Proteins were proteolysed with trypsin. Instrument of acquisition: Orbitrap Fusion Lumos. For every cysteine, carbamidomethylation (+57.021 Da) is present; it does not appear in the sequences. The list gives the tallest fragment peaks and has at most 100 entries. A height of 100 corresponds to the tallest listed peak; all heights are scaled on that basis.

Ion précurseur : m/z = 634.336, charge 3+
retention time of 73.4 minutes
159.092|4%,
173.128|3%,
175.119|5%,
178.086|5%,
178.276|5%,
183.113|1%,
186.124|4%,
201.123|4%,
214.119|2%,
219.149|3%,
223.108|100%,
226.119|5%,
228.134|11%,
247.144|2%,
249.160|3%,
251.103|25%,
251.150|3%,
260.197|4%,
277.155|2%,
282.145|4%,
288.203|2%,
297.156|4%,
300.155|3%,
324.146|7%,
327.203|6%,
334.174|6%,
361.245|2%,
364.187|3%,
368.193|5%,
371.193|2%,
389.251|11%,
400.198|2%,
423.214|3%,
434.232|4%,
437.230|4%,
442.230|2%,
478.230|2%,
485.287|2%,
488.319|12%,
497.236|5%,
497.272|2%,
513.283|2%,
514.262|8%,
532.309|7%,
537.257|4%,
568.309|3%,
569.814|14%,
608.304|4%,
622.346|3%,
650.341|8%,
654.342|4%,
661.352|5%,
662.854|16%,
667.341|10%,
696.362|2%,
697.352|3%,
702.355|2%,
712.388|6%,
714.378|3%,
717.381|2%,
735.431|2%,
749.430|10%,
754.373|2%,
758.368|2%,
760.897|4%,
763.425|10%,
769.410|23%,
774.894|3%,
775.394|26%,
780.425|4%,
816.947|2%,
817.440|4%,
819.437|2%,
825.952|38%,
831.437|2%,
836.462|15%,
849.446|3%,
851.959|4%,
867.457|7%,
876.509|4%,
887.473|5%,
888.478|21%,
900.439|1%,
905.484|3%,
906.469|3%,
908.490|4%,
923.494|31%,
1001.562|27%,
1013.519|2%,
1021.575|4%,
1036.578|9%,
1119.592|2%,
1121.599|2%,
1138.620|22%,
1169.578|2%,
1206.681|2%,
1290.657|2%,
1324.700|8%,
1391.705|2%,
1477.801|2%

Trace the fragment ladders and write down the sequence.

Neutral mass 1899.986 Da (precursor m/z 634.336, 3+).

y series, read from the C-terminus, beginning at water plus a proton (19.018):
y2 260.197: +241.179 = a gap that fits K + L/I (order open)
y3 361.245: +101.048 = T
y5 532.309: +171.064 = a gap that fits G + N (order open)
y6 661.352: +129.043 = E
y7 775.394: +114.042 = N
y8 888.478: +113.084 = L/I
y9 1001.562: +113.084 = L/I
y10 1138.620: +137.058 = H
y11 1324.700: +186.080 = W
The whole peptide (MH+) lies 576.29 above the last y ion, matching residues left unassigned

Beginning at a proton (1.007), read the b ions from the N-terminus:
b2 251.103: +250.096 = a gap that fits S + Y (order open)
b3 364.187: +113.084 = L/I
b4 478.230: +114.043 = N
b ion 900.439: +422.209 = residues left unassigned
b ion 1013.519: +113.080 = L/I

Across the two ladders, b 478.230 to the complement of y 1324.700: 99.07 = V

These singly charged ions give only part of the sequence: {250.096}LNVWHLLNE{171.064}T{241.179}. I and L are not distinguished.

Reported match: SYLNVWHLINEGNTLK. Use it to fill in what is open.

250.096 Da is SY, whose residues add up to 250.095.
171.064 Da is GN, whose residues add up to 171.064.
241.179 Da is LK, whose residues add up to 241.179.
Whole peptide: calculated 1899.984 Da, measured 1899.986.

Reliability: 99%
Interpreted peaks: 223.108 [a2] | 825.952 [y14++] | 1001.562 [y9] | 775.394 [y7] | 251.103 [b2] | 769.410 [y13++] | 1138.620 [y10] | 888.478 [y8] | 662.854 [y11++] | 569.814 [y10++] | 228.134 [LN internal] | 1324.700 [y11] | 532.309 [y5] | 324.146 [WH internal] | 327.203 [LNV internal] | 712.388 [y12++] | 661.352 [y6] | 186.124 [NV-CO internal] | 437.230 [WHL internal] | 817.440 [y14-NH3++] | 159.092 [imm. W] | 260.197 [y2] | 654.342 [y11-NH3++] | 537.257 [NVWH internal] | 760.897 [y13-NH3++] | 249.160 [YL-CO internal] | 251.150 [HL internal] | 364.187 [b3] | 423.214 [VWH internal] | 361.245 [y3] | 1121.599 [y10-NH3] | 214.119 [NV internal] | 400.198 [NVW internal] | 758.368 [y7-NH3] | 513.283 [LNVW internal] | 1013.519 [b8] | 816.947 [y14-H2O++] | 277.155 [YL internal] | 478.230 [b4] | 900.439 [b7]